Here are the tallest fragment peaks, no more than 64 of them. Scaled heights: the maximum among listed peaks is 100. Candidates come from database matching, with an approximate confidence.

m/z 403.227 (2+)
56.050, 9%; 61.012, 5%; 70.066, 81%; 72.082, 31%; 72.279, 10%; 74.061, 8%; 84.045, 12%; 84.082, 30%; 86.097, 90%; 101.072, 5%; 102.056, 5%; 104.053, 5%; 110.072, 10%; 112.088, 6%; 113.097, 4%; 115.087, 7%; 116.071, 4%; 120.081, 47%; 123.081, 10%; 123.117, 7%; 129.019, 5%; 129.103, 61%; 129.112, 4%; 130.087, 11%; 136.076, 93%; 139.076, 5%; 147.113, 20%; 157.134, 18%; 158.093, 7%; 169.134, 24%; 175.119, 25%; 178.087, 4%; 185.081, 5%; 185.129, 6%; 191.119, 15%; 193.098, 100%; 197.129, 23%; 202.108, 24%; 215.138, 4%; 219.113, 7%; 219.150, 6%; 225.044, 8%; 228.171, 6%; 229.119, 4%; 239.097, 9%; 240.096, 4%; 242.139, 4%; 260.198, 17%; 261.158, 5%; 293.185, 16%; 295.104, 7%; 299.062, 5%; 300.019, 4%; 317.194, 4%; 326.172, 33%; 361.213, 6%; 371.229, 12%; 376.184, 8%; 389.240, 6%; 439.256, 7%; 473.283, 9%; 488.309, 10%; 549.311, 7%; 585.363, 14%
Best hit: GYPVELK
Assignment confidence: confident
Not ruled out: n/a
Chemical formula: C38H60N8O11
Bond coverage: 5 of 6
Protein match: Aconitate hydratase A (acnA, A0A0K2G845)
Residues: 343-349
Neutral mass: 804.439 Da
Explained peaks:
56.050, 9% unassigned; 61.012, 5% unassigned; 70.066, 81% imm. P; 72.082, 31% imm. V; 72.279, 10% unassigned; 74.061, 8% unassigned; 84.045, 12% imm. E-H2O; 84.082, 30% imm. K-NH3; 86.097, 90% imm. L/I; 101.072, 5% unassigned; 102.056, 5% imm. E; 104.053, 5% unassigned; 110.072, 10% unassigned; 112.088, 6% unassigned; 113.097, 4% unassigned; 115.087, 7% unassigned; 116.071, 4% unassigned; 120.081, 47% unassigned; 123.081, 10% unassigned; 123.117, 7% unassigned; 129.019, 5% unassigned; 129.103, 61% y1-H2O+; 129.112, 4% unassigned; 130.087, 11% y1-NH3+; 136.076, 93% imm. Y; 139.076, 5% unassigned; 147.113, 20% y1+; 157.134, 18% unassigned; 158.093, 7% unassigned; 169.134, 24% internal-PV-CO; 175.119, 25% unassigned; 178.087, 4% unassigned; 185.081, 5% unassigned; 185.129, 6% unassigned; 191.119, 15% unassigned; 193.098, 100% a2+; 197.129, 23% internal-PV; 202.108, 24% unassigned; 215.138, 4% unassigned; 219.113, 7% unassigned; 219.150, 6% unassigned; 225.044, 8% unassigned; 228.171, 6% unassigned; 229.119, 4% internal-VE; 239.097, 9% unassigned; 240.096, 4% unassigned; 242.139, 4% unassigned; 260.198, 17% y2+; 261.158, 5% unassigned; 293.185, 16% y5++; 295.104, 7% unassigned; 299.062, 5% unassigned; 300.019, 4% unassigned; 317.194, 4% unassigned; 326.172, 33% internal-PVE; 361.213, 6% unassigned; 371.229, 12% y3-H2O+; 376.184, 8% unassigned; 389.240, 6% y3+; 439.256, 7% internal-PVEL; 473.283, 9% unassigned; 488.309, 10% y4+; 549.311, 7% unassigned; 585.363, 14% y5+

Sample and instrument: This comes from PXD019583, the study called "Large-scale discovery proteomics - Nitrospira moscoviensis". The sample analysed here came from Nitrospira moscoviensis. Sample details: strain: M-1; genome: NZ_CP011801.1; material: cells; medium: NOB mineral salts medium with nitrite; setting: membrane bioreactor, steady state; extract: membrane protein fraction (DDM solubilised). Protein digestion was performed with trypsin. Spectrometer: Q Exactive.